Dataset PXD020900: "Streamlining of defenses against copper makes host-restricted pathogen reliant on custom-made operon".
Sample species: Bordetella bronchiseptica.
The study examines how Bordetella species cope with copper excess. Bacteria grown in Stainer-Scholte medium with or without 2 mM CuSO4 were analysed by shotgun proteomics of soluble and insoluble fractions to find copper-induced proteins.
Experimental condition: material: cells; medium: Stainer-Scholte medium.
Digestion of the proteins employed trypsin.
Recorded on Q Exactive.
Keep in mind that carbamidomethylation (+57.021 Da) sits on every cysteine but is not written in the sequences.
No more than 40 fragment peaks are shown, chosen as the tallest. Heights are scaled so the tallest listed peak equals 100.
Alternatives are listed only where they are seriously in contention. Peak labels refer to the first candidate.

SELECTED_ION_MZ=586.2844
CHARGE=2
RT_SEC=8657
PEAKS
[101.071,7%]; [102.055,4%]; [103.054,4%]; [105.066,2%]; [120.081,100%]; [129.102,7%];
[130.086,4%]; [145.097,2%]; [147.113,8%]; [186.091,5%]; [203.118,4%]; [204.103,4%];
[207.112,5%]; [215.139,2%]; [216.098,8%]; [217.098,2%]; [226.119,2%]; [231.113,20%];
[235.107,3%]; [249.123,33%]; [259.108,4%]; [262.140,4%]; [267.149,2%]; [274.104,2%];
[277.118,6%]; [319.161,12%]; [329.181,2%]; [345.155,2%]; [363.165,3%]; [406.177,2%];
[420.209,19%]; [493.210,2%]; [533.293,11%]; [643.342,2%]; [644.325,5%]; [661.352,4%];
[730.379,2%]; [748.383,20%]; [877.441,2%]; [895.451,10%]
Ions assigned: y1 +K at 147.11, y2 +D at 262.14, y3 +G at 319.16, y4 +T at 420.21, y5 +L at 533.29, y5 2+ at 267.15, y6 +Q at 661.35, y7 +S at 748.38, y8 +F at 895.45, b2 +EF at 277.12, y1-H2O at 129.10, y1-NH3 at 130.09, y6-H2O at 643.34, y6-NH3 at 644.33, y7-H2O at 730.38, y8-H2O at 877.44, b2-H2O at 259.11, b3-H2O at 406.18, b4-H2O at 493.21, a1 at 102.06, a2 at 249.12, FS-CO internal at 207.11, LT internal at 215.14, SQ internal at 216.10, FS-H2O internal at 217.10, FS internal at 235.11, TGD internal at 274.10, SQL internal at 329.18, FSQ-H2O internal at 345.16, FSQ internal at 363.17, imm(Q) at 101.07, imm(F) at 120.08
First choice: EFFSQLTGDK
Conf.: 0.99
Elemental formula: C53H78N12O18; Matched intensity: 87%; Bonds covered: 8 of 9; Protein: Chaperone protein HtpG (htpG, Q7WQ31); Residues: 110-119; Neutral mass: 1170.554 Da; Stretches of unproven order: E1-F2